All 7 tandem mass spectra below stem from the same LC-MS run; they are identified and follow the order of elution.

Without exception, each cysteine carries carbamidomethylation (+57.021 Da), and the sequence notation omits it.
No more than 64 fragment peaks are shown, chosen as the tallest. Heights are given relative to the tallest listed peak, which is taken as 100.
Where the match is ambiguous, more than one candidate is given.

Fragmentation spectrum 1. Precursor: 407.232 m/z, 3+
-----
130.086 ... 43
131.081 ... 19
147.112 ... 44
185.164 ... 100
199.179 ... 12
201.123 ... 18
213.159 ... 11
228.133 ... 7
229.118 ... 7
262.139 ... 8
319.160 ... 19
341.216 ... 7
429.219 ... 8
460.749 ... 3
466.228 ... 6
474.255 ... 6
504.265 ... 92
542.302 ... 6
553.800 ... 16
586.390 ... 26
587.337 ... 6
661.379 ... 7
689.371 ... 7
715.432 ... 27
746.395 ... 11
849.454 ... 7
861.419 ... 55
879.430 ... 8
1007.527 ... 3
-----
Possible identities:
#1 LVSANRLFGDK (confident)
Peak labels:
a2 185.164
y9^2 504.265
y1 147.112
y1-NH3 130.086
y3 319.160
y10^2 553.800
b2 213.159
internal-SANR 429.219
y2 262.139
y7 849.454
y4 466.228
y9 1007.527
y8^2 460.749

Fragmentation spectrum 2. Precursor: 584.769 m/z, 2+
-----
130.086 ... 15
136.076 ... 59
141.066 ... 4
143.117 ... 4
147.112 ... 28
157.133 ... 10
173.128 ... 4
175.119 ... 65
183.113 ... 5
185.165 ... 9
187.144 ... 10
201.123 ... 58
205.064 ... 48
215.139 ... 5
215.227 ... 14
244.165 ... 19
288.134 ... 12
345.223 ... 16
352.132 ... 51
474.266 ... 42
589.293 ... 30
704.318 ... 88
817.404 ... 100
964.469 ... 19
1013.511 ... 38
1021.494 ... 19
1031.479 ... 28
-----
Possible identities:
#1 M[Oxidation]GFIDDEGLR (confident)
Peak labels:
y7 817.404
y6 704.318
y1 175.119
b3 352.132
b2 205.064
y4 474.266
y5 589.293
y9 1021.494
y8 964.469
y3 345.223
b3-CH4SO 288.134
b2-CH4SO 141.066

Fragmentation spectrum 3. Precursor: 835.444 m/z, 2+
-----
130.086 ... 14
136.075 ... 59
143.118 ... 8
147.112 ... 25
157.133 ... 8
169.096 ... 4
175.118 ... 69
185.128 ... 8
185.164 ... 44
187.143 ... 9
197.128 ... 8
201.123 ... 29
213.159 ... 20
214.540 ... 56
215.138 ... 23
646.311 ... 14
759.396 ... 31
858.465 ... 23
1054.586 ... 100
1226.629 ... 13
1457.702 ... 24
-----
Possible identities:
#1 LVGSSGDPVVLADDVAR (fairly confident)
Peak labels:
y10 1054.586
y1 175.118
a2 185.164
y7 759.396
y15 1457.702
y8 858.465
b2 213.159
y6 646.311
y12 1226.629
internal-PV 197.128
internal-LA-CO 157.133
internal-LA 185.128

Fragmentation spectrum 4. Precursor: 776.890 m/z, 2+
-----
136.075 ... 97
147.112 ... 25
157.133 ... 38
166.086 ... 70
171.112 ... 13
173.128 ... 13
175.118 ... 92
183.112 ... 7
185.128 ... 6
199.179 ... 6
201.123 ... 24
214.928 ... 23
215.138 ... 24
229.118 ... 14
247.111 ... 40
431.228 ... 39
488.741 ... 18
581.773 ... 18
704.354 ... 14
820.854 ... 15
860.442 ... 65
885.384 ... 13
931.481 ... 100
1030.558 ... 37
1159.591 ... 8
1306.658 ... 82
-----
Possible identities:
#1 VM[Oxidation]FEVAGVSEEIAR (confident)
Peak labels:
y9 931.481
y1 175.118
y12 1306.658
y8 860.442
b2 247.111
internal-IA-CO 157.133
y10 1030.558
internal-EV-CO 201.123
y6 704.354
internal-EV 229.118
internal-VA 171.112
y11 1159.591
b2-CH4SO 183.112
internal-IA 185.128

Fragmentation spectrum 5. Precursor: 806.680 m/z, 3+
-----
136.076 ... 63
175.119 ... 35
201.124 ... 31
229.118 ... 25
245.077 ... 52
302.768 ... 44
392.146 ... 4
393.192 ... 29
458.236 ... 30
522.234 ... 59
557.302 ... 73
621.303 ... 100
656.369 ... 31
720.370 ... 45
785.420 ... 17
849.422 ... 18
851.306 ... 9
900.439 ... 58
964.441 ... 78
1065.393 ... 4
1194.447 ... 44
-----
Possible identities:
#1 EGYEQDEVDEFLDEVVEAM[Oxidation]R (confident)
Peak labels:
y5 621.303
y8 964.441
y5-CH4SO 557.302
imm Y 136.076
y4 522.234
y8-CH4SO 900.439
internal-DE 245.077
y6 720.370
b10 1194.447
y1 175.119
y6-CH4SO 656.369
internal-EV-CO 201.124
y4-CH4SO 458.236
y3 393.192
internal-EV 229.118
y7 849.422
y7-CH4SO 785.420
b7 851.306
internal-DEF 392.146
b9 1065.393

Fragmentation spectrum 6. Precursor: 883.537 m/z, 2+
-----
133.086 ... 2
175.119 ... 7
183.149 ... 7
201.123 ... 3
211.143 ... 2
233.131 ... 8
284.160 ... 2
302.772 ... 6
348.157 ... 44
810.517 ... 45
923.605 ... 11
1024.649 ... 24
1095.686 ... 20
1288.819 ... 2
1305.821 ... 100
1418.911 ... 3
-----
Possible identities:
#1 SLM[Oxidation]LPIATLPAAGLLLR (confident)
Peak labels:
y13 1305.821
y8 810.517
b3 348.157
y10 1024.649
y11 1095.686
y9 923.605
y1 175.119
internal-LP-CO 183.149
y14 1418.911
b2 201.123
internal-LP 211.143
b3-CH4SO 284.160

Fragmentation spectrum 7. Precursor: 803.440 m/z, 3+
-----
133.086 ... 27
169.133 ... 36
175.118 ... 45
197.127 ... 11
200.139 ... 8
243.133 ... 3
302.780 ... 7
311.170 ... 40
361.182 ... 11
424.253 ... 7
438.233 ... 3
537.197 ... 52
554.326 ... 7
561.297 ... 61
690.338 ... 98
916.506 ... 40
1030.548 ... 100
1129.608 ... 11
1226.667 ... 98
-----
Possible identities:
#1 VANGIVSIIEGEPVNLIESLADR (fairly confident)
Peak labels:
y9 1030.548
y11 1226.667
y6 690.338
y5 561.297
y1 175.118
y8 916.506
internal-PVN 311.170
internal-PV-CO 169.133
y10 1129.608
y3 361.182
internal-PV 197.127
internal-PVNL 424.253
b6 554.326
internal-IE 243.133
b5-NH3 438.233

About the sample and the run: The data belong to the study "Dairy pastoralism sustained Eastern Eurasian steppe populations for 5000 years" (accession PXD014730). The proteins underwent trypsin digestion. Source instrument: Q Exactive.